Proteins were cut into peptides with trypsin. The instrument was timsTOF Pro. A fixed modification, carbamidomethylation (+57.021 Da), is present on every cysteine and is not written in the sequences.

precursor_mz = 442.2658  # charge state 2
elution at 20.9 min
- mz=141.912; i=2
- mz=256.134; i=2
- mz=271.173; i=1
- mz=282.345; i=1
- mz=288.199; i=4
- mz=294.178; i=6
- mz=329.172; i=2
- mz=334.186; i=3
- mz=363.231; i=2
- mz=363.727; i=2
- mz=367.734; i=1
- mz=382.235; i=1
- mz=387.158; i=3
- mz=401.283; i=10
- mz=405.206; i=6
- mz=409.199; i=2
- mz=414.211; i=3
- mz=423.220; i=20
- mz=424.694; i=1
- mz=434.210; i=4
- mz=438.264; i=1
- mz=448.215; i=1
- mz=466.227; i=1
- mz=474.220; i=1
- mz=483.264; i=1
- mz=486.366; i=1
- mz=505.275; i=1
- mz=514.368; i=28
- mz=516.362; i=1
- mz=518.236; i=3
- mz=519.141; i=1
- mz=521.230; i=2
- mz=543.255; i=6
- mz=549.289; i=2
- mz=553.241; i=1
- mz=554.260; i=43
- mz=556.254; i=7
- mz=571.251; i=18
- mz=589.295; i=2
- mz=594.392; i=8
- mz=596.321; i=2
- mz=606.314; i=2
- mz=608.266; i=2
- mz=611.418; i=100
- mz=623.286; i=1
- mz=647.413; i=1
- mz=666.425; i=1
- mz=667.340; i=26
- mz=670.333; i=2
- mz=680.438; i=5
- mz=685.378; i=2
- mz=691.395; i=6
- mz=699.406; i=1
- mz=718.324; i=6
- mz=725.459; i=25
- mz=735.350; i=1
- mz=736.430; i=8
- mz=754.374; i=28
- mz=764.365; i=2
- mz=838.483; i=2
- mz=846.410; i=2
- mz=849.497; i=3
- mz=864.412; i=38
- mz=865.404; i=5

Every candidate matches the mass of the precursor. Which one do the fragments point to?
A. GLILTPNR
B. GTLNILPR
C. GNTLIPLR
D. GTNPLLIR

Answer: D

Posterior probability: 99%
Explained peaks: 611.418 [y5+], 514.368 [y4+], 725.459 [y6+], 401.283 [y3+], 594.392 [y5-NH3+], 691.395 [b7-H2O+], 288.199 [y2+], 363.231 [y6++], 438.264 [int(NPLL)], 466.227 [b5-NH3+], 271.173 [y2-NH3+]
Further peaks fit a co-eluting peptide: QSLMEFK, 2+, precursor 441.72. Ions: 294.178 [y2+], 423.220 [y3+], 554.260 [y4+], 667.340 [y5+], 754.374 [y6+]